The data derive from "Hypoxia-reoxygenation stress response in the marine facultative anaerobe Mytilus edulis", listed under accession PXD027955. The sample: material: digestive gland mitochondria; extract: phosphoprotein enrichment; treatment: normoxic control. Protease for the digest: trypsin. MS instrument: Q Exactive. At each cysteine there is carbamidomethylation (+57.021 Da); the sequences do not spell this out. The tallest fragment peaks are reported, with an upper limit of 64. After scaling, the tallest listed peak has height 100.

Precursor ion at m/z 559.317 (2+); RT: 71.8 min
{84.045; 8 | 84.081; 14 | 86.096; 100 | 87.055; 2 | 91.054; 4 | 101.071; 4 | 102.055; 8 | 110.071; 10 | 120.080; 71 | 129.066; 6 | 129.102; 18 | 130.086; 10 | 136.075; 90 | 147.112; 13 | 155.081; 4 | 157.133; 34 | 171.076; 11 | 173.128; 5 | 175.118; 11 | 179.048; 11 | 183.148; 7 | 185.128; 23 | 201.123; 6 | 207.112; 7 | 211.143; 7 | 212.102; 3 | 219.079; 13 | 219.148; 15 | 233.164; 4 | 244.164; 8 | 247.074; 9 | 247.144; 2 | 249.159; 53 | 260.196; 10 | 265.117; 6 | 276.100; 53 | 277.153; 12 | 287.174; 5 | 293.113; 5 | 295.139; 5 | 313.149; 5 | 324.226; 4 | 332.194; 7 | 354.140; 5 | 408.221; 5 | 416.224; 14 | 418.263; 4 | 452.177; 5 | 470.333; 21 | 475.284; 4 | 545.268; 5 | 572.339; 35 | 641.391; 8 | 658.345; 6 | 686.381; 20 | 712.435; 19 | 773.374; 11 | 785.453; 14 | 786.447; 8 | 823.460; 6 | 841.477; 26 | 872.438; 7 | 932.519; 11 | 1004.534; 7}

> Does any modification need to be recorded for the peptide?
No.

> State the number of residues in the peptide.
10 amino acid residues.

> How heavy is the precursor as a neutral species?
In daltons, 1116.619, from (m/z − 1.00728) × 2.

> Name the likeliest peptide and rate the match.
LYEAGNPLLK, probability 99%

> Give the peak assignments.
imm E-H2O = 84.045, imm K-NH3 = 84.081, imm L/I = 86.096, imm N = 87.055, imm E = 102.055, y1-H2O = 129.102, y1-NH3 = 130.086, imm Y = 136.075, y1 = 147.112, a2 = 249.159, y2 = 260.196, b2 = 277.153, int(PLL) = 324.226, y4 = 470.333, y6 = 641.391, y7 = 712.435, y8-H2O = 823.460, y8 = 841.477, y9 = 1004.534

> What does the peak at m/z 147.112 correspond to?
m/z 147.112: y1, the last residue (K), charge 1+.

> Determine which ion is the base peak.
m/z 86.096 is due to imm L/I, that is, the immonium ion of leucine or isoleucine.